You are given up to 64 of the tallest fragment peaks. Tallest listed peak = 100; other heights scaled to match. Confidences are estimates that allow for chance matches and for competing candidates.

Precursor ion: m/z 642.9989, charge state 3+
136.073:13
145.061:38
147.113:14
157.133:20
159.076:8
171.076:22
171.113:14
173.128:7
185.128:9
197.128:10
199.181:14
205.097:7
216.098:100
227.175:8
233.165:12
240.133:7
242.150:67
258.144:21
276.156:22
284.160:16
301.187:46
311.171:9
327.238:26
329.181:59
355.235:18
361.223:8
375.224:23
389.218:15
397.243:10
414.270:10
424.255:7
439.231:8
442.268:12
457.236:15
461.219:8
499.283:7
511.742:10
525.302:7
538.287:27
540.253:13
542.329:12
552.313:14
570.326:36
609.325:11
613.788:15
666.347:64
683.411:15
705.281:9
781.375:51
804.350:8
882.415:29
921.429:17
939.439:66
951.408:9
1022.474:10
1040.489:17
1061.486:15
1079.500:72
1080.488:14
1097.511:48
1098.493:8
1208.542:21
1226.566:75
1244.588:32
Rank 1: SGAILGAIFGTGTN(+0.98)GAYVEK
Conf.: secure, 99%
Modifications: deamidation on N14 | Molecular formula: C86H135N21O29 | Theoretical neutral mass: 1925.9735 Da | Error: +0.7 ppm | Intensity explained: 84% | Cleavages seen: 18 of 19 | Source protein: glucokinase (SMACR_01265, A0A8S8ZXR2) | Protein positions: 426-445 | Taxon: Sordaria macrospora | Order not fixed by the main ion series: S1-G2
Fragment ions:
136.073:13 unknown
145.061:38 b2
147.113:14 y1
157.133:20 AI-CO internal
159.076:8 GT internal
171.076:22 unknown
171.113:14 LG internal
173.128:7 unknown
185.128:9 AI internal
197.128:10 unknown
199.181:14 IL-CO internal
205.097:7 FG internal
216.098:100 b3
227.175:8 IL internal
233.165:12 unknown
240.133:7 unknown
242.150:67 GAI internal
258.144:21 y2-H2O
276.156:22 y2
284.160:16 unknown
301.187:46 a4
311.171:9 b4-H2O
327.238:26 unknown
329.181:59 b4
355.235:18 GAIL internal
361.223:8 unknown
375.224:23 y3
389.218:15 GAIF internal
397.243:10 unknown
414.270:10 a5
424.255:7 b5-H2O
439.231:8 unknown
442.268:12 b5
457.236:15 unknown
461.219:8 y9-H2O²⁺
499.283:7 b6
511.742:10 y10-H2O²⁺
525.302:7 unknown
538.287:27 y4
540.253:13 y11-H2O²⁺
542.329:12 a7
552.313:14 b7-H2O
570.326:36 b7
609.325:11 y5
613.788:15 y12-H2O²⁺
666.347:64 y6
683.411:15 b8
705.281:9 unknown
781.375:51 y7
804.350:8 unknown
882.415:29 y8
921.429:17 y9-H2O
939.439:66 y9
951.408:9 unknown
1022.474:10 y10-H2O
1040.489:17 y10
1061.486:15 unknown
1079.500:72 y11-H2O
1080.488:14 y11-NH3
1097.511:48 y11
1098.493:8 unknown
1208.542:21 unknown
1226.566:75 y12-H2O
1244.588:32 y12

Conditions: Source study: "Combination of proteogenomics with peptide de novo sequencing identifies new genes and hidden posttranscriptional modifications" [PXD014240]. Organism of origin: Sordaria macrospora. Sample conditions: strain: R19027 (wild type); genotype: wild type; genome: PRJNA391581; material: mycelium; time: 7 days; medium: BMM liquid medium; method: trypsin digestion, pH 8. Proteins were subjected to digestion with trypsin.